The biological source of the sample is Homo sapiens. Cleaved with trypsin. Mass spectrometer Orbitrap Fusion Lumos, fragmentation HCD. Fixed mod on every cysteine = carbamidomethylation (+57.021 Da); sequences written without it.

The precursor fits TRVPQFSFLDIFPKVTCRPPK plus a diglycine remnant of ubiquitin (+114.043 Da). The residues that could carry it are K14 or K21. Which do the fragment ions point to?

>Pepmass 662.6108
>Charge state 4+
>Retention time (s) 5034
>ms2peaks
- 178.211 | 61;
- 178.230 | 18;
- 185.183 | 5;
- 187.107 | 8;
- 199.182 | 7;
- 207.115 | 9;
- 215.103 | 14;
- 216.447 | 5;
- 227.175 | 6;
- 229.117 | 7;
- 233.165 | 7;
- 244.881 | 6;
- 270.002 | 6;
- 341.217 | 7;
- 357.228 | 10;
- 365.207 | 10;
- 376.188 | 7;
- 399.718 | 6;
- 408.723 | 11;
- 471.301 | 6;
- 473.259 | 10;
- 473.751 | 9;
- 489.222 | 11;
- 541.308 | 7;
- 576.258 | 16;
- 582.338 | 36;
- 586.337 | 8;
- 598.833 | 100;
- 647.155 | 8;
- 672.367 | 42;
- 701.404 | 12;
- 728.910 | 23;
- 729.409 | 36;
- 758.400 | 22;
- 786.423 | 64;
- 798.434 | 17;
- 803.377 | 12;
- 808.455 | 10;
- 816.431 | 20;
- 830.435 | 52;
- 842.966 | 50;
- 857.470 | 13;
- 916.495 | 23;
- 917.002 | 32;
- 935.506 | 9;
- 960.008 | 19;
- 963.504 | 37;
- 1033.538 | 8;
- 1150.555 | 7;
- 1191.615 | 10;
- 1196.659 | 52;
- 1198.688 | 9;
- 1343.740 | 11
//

The peptide is TRVPQFSFLDIFPK[+114.0429]VTCRPPK; the site is K14. Ion(s) y3 at 341.217, y6 at 758.400 and y7 at 857.470: match for K14, no match for K21.

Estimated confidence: 99%
Fragment ions: 598.833 [y9^2] | 786.423 [y12^2] | 1196.659 [y9] | 842.966 [y13^2] | 672.367 [y10^2] | 963.504 [b8] | 729.409 [b6] | 582.338 [b5] | 917.002 [y14^2 isotope] | 916.495 [y14^2] | 728.910 [y11^2] | 758.400 [y6] | 816.431 [b7] | 960.008 [y15^2] | 798.434 [b7-18] | 857.470 [y7] | 408.723 [b7^2] | 1343.740 [y10] | 1191.615 [b10] | 365.207 [b6^2] | 473.259 [b8-18^2] | 357.228 [b3] | 935.506 [a8] | 473.751 [b8-17^2] | 1033.538 [y16^2] | 586.337 [int. FPK[+114.0429]V] | 341.217 [y3] | 376.188 [int. FLD] | 229.117 [int. LD] | 541.308 [y8-18^2] | 399.718 [b7-18^2]